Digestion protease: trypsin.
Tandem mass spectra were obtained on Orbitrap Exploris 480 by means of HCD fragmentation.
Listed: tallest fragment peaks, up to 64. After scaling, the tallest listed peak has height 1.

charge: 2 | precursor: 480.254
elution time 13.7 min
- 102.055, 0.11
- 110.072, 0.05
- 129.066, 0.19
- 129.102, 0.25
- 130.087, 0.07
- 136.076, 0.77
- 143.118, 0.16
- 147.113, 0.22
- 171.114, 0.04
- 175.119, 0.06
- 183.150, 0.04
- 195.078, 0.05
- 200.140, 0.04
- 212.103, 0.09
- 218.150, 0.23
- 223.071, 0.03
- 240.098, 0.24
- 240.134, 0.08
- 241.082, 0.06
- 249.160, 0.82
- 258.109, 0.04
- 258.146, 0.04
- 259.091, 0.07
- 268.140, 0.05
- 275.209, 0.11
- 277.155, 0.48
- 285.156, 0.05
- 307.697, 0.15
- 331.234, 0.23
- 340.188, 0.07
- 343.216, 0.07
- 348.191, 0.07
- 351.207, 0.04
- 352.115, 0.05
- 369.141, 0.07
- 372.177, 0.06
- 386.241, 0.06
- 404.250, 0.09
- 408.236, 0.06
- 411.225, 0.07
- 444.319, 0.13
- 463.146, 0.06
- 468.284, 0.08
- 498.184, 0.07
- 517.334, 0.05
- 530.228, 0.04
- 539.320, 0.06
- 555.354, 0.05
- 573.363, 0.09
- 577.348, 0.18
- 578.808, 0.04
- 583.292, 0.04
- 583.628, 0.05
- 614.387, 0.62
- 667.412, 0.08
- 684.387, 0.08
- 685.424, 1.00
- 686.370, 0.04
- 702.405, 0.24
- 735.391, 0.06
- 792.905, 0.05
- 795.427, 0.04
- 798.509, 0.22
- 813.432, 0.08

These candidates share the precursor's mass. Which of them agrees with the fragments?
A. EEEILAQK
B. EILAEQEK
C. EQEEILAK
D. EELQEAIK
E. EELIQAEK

C (EQEEILAK). Matching b and y ions: 3 for A, 1 for B, 7 for C, 5 for D and 4 for E.

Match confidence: very likely, 90%
Peak assignments: {"102.055": "a1", "129.102": "y1-H2O", "130.087": "y1-NH3", "147.113": "y1", "200.140": "y2-H2O", "218.150": "y2", "240.098": "b2-H2O", "241.082": "b2-NH3", "258.109": "b2", "331.234": "y3", "369.141": "b3-H2O", "372.177": "internal-EEI", "444.319": "y4", "498.184": "b4-H2O", "555.354": "y5-H2O", "573.363": "y5", "702.405": "y6", "813.432": "y7-NH3"}